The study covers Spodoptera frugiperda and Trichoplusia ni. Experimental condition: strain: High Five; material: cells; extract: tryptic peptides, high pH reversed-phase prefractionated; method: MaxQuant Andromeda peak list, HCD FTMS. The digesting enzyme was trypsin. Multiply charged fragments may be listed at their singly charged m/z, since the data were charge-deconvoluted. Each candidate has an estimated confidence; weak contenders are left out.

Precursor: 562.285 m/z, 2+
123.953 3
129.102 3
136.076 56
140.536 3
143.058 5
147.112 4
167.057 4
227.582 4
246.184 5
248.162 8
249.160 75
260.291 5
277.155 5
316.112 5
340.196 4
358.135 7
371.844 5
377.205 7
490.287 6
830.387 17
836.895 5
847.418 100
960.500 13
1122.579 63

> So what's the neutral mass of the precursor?
M = (m/z − 1.00728) × 2 = 1122.555 Da.

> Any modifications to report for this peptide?
Modifications to report: none.

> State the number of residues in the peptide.
It has 9 residues.

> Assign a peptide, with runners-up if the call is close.
YINNEIETK
Match confidence: 0.99

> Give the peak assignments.
129.102 [y1-18]; 136.076 [imm(Y)]; 147.112 [y1]; 248.162 [y2]; 249.160 [a2]; 277.155 [b2]; 358.135 [internal NNE]; 377.205 [y3]; 490.287 [y4]; 830.387 [y7-17]; 847.418 [y7]; 960.500 [y8]

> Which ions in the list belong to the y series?
y1, y2, y3, y4, y7 and y8.

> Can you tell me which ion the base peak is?
The m/z 847.418 peak is y7, meaning the last 7 residues (NNEIETK), charge 1+.

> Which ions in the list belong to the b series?
b2.

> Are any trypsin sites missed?
No site was missed.